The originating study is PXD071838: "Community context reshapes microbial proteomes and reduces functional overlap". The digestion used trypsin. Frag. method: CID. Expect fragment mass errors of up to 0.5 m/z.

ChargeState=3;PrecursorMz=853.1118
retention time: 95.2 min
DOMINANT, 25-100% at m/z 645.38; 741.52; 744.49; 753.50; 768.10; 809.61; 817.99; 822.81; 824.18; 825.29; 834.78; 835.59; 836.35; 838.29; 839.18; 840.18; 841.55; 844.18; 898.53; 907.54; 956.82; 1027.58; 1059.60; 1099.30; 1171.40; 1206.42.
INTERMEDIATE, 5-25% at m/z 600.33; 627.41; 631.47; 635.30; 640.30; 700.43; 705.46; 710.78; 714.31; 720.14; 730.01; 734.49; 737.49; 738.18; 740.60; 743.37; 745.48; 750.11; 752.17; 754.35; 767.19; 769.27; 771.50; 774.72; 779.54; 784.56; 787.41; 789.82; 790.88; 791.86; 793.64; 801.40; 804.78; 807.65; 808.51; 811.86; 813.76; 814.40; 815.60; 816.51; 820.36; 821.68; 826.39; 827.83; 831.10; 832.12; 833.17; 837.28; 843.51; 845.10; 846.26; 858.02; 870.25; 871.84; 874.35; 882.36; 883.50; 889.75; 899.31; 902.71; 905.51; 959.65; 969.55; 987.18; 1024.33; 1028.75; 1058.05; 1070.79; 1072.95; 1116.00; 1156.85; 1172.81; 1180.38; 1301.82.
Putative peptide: VVEALDSIEAGATEIDTVVNIGDVK (confidence 99%)
Modifications: none; Bond coverage: 15 of 24; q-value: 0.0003; Source protein: Deoxyribose-phosphate aldolase (deoC, A0A1M6EIL4); Residues: 76-100; Species: Butyrivibrio fibrisolvens; Precursor neutral mass: 2556.314 Da
Identified fragments: 744.49 is y(7)+; 1099.30 is b(22)++; 1206.42 is b(24)++; 1027.58 is b(10)+; 898.53 is b(18)-H2O++; 645.38 is y(6)+; 1059.60 is y(10)+; 907.54 is b(18)++; 1180.38 is y(23)++; 737.49 is y(14)++; 843.51 is y(8)+; 1156.85 is b(23)++; 750.11 is b(15)++; 1070.79 is b(21)++; 745.48 is y(7)+ M+1; 807.65 is b(16)++; 627.41 is b(6)+; 1301.82 is y(12)+; 1028.75 is b(10)+ M+1; 714.31 is b(7)+